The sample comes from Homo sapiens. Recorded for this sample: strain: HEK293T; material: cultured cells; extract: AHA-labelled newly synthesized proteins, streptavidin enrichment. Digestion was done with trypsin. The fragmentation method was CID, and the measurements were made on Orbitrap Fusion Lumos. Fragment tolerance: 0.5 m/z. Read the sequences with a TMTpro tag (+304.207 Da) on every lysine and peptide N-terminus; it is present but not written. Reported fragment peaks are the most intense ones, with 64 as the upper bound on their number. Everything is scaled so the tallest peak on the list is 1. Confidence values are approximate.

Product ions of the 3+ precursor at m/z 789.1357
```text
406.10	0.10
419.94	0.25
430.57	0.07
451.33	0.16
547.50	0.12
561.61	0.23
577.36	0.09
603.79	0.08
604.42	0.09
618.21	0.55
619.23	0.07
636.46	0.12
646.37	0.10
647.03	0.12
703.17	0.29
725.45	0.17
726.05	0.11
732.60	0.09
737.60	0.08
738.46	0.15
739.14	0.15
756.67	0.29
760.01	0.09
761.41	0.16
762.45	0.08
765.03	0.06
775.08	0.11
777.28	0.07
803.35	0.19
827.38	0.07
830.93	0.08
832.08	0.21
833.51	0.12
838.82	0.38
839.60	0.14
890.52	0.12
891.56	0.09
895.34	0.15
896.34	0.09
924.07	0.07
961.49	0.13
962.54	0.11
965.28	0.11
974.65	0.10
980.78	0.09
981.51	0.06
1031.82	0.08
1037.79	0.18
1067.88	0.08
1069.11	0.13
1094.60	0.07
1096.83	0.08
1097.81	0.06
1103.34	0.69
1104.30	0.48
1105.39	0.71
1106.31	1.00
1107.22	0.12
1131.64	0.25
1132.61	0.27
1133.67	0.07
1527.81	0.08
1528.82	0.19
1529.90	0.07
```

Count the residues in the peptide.
The peptide has 16 residues.

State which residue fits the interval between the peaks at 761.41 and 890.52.
Gap of 129.11 observed, consistent with residue mass 129.04 for glutamate (E).

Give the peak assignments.
y5 = 577.36 | y7 +AL = 761.41 | y8 +E = 890.52 | y9 +A = 961.49 | y11 +GL = 1131.64 | y14 +PWI = 1527.81 | y15++ +K = 980.78 | b1 +T = 406.10 | b2++ +K = 419.94 | b4++ +PW = 561.61 | b5++ +I = 618.21 | b6++ +G = 646.37 | b7++ +L = 703.17 | b8++ +A = 738.46 | b9++ +E = 803.35 | b10++ +A = 838.82 | b11++ +L = 895.34 | b13-H2O++ = 965.28 | y7 isotope = 762.45

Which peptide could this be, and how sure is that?
TKPWIGLAEALGTLMR
Probability: 99%

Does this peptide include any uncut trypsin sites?
No site was missed.

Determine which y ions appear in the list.
y5, y7, y8, y9, y11, y14 and y15.

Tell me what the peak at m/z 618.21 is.
The peak at m/z 618.21 is b5++: the first 5 residues (TKPWI), charge 2+.

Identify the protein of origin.
D-3-phosphoglycerate dehydrogenase (PHGDH, O43175), residues 329 to 344.